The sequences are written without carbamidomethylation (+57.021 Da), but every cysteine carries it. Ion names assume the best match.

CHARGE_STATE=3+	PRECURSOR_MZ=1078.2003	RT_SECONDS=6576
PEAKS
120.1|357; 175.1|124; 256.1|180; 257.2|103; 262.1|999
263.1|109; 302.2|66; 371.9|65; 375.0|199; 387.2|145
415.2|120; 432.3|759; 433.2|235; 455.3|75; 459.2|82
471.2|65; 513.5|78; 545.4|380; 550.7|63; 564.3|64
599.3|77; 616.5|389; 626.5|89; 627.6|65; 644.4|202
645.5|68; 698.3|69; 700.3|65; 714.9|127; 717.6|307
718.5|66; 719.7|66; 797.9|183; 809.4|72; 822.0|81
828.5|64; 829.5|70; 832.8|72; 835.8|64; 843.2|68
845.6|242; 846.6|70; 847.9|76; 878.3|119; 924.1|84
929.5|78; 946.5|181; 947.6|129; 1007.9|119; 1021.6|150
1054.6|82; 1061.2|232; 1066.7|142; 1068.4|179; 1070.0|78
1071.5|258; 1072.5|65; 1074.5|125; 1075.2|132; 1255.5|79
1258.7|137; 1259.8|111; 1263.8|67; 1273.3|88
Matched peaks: 175.1 [y1]; 262.1 [y2]; 375.0 [y3]; 432.3 [y4]; 545.4 [y5]; 616.5 [y6]; 717.6 [y7]; 845.6 [y8]; 946.5 [y9]; 797.9 [y15++]; 256.1 [b3]; 387.2 [b4]; 644.4 [b7]; 415.2 [y4-NH3]; 599.3 [y6-NH3]; 700.3 [y7-NH3]; 1258.7 [b24++ or b13]; 120.1 [immonium F]; 433.2 [y4 M+1]; 645.5 [b7 M+1]; 718.5 [y7 M+1]; 846.6 [y8 M+1]; 947.6 [y9 M+1]
Possible identities:
* AALMAGEIAETAEFFSFGTNDLTQTALGISR - secure
Modified residues: none
Theoretical neutral mass: 3231.5758 Da
Precursor mass error: +1.0 ppm
Backbone bonds with an ion: 13 of 30
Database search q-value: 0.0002

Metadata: Species of origin: Methylorubrum extorquens PA1. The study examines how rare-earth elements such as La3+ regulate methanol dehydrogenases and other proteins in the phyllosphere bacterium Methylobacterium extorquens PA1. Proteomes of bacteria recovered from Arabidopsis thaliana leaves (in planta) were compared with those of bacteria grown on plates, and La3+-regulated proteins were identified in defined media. Sample details: strain: PA1; material: bacterial cells. Digest: trypsin. The instrument in this experiment was Orbitrap Fusion; ions were fragmented by HCD. Fragment tolerance: 0.5 m/z.